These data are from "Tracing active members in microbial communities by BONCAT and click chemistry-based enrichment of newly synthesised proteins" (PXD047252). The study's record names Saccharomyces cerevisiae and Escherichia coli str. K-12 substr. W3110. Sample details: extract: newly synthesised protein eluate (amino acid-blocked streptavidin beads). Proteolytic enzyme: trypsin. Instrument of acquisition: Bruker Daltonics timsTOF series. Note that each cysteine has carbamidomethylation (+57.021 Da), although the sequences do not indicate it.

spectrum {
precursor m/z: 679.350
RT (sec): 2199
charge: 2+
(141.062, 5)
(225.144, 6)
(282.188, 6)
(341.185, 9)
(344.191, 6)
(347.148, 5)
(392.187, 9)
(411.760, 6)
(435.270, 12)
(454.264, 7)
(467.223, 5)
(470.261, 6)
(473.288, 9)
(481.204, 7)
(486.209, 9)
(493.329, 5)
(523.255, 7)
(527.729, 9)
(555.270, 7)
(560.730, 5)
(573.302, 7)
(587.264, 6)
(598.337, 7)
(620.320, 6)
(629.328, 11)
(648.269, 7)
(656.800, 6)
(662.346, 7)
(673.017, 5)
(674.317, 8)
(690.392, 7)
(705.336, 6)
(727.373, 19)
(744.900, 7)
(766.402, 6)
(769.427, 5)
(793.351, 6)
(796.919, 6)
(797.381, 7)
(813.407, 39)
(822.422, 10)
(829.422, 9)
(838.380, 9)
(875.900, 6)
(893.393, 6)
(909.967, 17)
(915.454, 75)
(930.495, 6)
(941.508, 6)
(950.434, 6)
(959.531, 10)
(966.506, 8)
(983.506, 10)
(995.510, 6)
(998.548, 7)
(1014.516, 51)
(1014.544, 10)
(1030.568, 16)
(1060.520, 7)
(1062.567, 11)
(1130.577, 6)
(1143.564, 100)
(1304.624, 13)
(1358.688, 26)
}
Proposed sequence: TIEVTSEYLFR, 99%
PTMs: none
Chemical formula: C62H96N14O20
Calculated mass: 1356.6925 Da
Share of listed intensity explained: 37%
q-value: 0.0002
From protein: Beta-galactosidase (lacZ, Q8X685)
Taxon: Escherichia coli
Residues the ladder does not order: T1-I2, T5-S6, L9-R11
Peak labels: 435.270 (y3), 598.337 (y4), 620.320 (y10-NH3++), 727.373 (y5), 797.381 (y6-NH3), 915.454 (y7), 1014.516 (y8), 1143.564 (y9)